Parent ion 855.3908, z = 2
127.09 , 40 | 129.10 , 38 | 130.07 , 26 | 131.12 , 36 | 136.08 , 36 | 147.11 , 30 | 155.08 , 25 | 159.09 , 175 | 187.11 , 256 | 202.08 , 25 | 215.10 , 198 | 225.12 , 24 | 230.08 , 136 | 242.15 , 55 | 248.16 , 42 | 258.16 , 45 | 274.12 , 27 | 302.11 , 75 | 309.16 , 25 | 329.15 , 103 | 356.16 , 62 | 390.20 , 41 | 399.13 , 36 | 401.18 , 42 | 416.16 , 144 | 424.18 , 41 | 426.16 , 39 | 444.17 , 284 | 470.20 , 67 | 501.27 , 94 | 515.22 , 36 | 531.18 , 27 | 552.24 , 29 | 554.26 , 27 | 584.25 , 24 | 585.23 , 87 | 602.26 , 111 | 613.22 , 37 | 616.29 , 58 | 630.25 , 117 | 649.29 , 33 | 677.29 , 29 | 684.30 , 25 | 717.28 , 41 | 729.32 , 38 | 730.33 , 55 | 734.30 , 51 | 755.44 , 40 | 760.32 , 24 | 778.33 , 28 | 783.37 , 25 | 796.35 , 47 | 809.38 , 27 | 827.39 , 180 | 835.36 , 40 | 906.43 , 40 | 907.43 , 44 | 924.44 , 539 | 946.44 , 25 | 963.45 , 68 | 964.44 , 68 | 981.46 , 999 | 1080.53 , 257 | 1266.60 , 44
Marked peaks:
147.11 y1+
248.16 y2+
501.27 y5+
616.29 y6+
730.33 y7+
827.39 y8+
924.44 y9+
981.46 y10+
1080.53 y11+
1266.60 y12+
215.10 b2+
329.15 b3+
444.17 b4+
630.25 b5+
729.32 b6+
129.10 y1-H2O+
809.38 y8-H2O+
906.43 y9-H2O+
963.45 y10-H2O+
964.44 y10-NH3+
426.16 b4-H2O+
613.22 b5-NH3+
187.11 a2+
602.26 a5+
127.09 int(GP-CO)
155.08 int(GP)
202.08 int(ND-CO)
230.08 int(ND)
274.12 int(DW-CO)
302.11 int(DW)
309.16 int(PPN)
401.18 int(DWV)
416.16 int(NDW)
424.18 int(PPND)
515.22 int(VNDW)
159.09 imm. W
Candidate: DVNDWVGPPNDN(-nh3)GVTK
Conf.: 70%

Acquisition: The sample analysed here came from Homo sapiens. Conditions of this sample: material: sputum. Digestion enzyme: trypsin. Analysis was carried out on Q Exactive HF.